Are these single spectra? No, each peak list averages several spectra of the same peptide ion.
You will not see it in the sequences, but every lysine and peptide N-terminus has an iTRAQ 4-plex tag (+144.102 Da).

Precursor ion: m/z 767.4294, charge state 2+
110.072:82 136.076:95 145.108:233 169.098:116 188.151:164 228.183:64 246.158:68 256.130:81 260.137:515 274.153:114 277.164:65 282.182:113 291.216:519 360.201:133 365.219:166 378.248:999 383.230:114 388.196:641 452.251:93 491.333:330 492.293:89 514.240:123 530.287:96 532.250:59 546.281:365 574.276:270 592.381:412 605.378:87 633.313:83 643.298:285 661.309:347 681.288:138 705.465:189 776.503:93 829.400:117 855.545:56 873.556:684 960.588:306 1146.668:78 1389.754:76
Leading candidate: DQWSPALTISK
Reliability: 0.99
Molecular formula: C64[13C]6H112N16[15N]2O20
Calculated monoisotopic mass: 1532.8442 Da
Share of listed intensity explained: 82%
Bonds covered: 10 of 10
Identified fragments: {"291.216": "y1", "378.248": "y2", "491.333": "y3", "592.381": "y4", "705.465": "y5", "776.503": "y6", "873.556": "y7", "960.588": "y8", "1146.668": "y9", "260.137": "b1", "388.196": "b2", "574.276": "b3", "661.309": "b4", "829.400": "b6", "855.545": "y7-18", "643.298": "b4-18", "360.201": "a2", "546.281": "a3", "633.313": "a4", "169.098": "internal PA", "256.130": "internal SPA", "282.182": "internal PAL", "383.230": "internal PALT", "145.108": "intact tag"}

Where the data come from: Sample species: Plasmodium falciparum. Fragmentation was done with HCD.